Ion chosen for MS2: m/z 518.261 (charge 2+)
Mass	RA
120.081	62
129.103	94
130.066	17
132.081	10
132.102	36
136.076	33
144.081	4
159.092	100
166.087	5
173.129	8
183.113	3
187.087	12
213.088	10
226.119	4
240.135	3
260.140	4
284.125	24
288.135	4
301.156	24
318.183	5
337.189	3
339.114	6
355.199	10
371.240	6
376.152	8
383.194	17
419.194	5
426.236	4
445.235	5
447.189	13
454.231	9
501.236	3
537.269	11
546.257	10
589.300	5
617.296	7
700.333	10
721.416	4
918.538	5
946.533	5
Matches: {"YPDAVATWL": "99%"}
Backbone bonds with an ion: 6 of 8; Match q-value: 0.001; Organism: Homo sapiens; Order not shown by the fragments: Y1-D3
Peak annotations: {"y1": 132.10, "y2": 318.18, "b3": 376.15, "b4": 447.19, "b5": 546.26, "b6": 617.30, "b7-H2O": 700.33, "a4": 419.19, "a6": 589.30, "internal-PDA": 284.13, "internal-PDAV": 383.19, "internal-PDAVA": 454.23, "Imm-Y": 136.08, "Imm-W": 159.09}

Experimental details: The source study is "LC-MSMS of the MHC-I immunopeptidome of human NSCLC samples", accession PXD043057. The sample derives from Homo sapiens. These are peptides measured without any protease digest. Instrument: orbitrap.